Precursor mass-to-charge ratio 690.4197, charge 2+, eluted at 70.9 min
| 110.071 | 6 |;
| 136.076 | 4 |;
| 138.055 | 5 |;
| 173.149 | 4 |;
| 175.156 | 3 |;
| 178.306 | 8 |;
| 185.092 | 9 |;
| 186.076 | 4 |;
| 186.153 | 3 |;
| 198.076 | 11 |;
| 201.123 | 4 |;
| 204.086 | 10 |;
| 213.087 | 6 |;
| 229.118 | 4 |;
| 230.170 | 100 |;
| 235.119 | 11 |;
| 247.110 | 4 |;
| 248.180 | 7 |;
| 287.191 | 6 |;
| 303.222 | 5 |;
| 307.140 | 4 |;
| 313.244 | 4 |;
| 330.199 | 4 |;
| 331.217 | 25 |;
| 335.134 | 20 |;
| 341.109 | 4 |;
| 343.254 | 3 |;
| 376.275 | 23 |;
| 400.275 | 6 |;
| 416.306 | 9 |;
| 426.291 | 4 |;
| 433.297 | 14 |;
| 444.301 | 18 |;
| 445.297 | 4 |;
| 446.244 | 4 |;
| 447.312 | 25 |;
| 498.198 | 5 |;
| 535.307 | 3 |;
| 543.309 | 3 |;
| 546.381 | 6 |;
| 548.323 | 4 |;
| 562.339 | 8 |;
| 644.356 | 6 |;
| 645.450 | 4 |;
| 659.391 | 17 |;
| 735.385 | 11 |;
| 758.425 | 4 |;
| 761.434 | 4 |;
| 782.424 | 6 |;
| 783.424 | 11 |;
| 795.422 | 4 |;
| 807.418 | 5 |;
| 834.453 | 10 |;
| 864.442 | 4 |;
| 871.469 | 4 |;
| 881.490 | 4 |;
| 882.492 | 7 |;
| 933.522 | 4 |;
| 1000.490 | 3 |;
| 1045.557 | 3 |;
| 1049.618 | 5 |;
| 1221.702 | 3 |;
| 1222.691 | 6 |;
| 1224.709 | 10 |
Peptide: [+229.1629]-TFGAEVVAK[+229.1629] [very strong]
Mods: a TMT 6/10/11-plex tag on the N-terminus and a TMT 6/10/11-plex tag on K9
Elemental formula: C58[13C]8H108N12[15N]2O17
Theoretical neutral mass: 1378.8226 Da
Matched intensity: 40%
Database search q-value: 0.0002
Measured neutral mass: 1378.825 Da
Labelled peaks: y1 = 376.275, y2 = 447.312, y3 = 546.381, y4 = 645.450, y8 = 1049.618, b1 = 331.217, b3 = 535.307, b5 = 735.385, b6 = 834.453, b7 = 933.522, a1 = 303.222, intact tag = 230.170

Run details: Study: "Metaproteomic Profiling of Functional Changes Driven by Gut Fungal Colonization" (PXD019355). organism=Mus musculus. Jejunal tissue lysed by bead-beating, trypsin digested, TMT 6-plex labelled, C18 nanoLC 120 min gradient, Orbitrap Fusion Lumos with MS2 and MS3 (SPS) acquisition. The sample: material: jejunal tissue. The digest was prepared with trypsin. Instrument = Orbitrap Fusion Lumos; fragmentation = HCD.